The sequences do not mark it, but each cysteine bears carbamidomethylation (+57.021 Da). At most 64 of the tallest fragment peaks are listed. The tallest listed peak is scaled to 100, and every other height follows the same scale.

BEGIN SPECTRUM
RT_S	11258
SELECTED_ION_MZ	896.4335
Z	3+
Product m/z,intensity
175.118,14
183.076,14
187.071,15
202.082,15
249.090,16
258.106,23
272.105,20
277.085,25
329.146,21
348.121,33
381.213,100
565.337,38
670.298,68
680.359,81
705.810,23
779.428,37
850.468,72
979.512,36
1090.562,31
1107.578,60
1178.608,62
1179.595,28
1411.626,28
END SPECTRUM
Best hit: M[Oxidation]EAAEKLASNYDAVAQEAVDAIYAK
Assignment confidence: confident
Formula: C116H183N29O42S
Mass error: -0.4 ppm
Backbone bonds with an ion: 12 of 24
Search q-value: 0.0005
Labelled peaks: 381.213 y(3), 680.359 y(6), 850.468 y(8), 670.298 b(12)^2+, 1178.608 y(11), 1107.578 y(10), 565.337 y(5), 779.428 y(7), 979.512 y(9), 348.121 b(3), 1090.562 y(10)-17, 277.085 b(2), 705.810 b(13)^2+, 329.146 internal AQE, 249.090 a(2), 202.082 internal SN, 187.071 internal DA

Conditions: Field populations of the nitrogen-fixing cyanobacterium Trichodesmium were sampled over a diel cycle in the subtropical Atlantic to follow day-night oscillations of the proteome. Colonies were collected in biological triplicate at several time points, and the study asks how photosynthesis and nitrogen fixation can occur together during the day. Conditions of this sample: organism: Trichodesmium; material: colonies of mixed morphology; setting: open ocean surface, subtropical Atlantic; extract: SDS protein extract, tryptic digest. Digestion was done with trypsin. MS instrument: Q Exactive HF.